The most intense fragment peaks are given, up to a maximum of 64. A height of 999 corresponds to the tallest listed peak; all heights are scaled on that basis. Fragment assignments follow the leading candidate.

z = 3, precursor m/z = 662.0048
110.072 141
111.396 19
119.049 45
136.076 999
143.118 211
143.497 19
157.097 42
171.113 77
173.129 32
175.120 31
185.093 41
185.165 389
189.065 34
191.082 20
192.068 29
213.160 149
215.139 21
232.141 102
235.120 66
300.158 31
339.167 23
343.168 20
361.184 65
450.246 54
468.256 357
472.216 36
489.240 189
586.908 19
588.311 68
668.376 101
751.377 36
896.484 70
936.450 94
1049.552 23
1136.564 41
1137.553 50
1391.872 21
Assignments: y1 +R (175.120), y2 +G (232.141), y11^2+ (668.376), b10 (1136.564), imm(H) (110.072)
Top candidate: MDAHPPRLFAC[+71.0371]SNKIGR (prob. 0.55)

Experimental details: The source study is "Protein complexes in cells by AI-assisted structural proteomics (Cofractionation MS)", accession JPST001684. The sample was prepared from Bacillus subtilis subsp. subtilis str. 168. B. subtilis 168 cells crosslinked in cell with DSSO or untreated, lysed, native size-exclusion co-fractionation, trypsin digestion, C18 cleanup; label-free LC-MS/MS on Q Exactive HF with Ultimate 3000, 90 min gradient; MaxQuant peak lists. The sample: strain: 168. The proteins were cleaved with trypsin.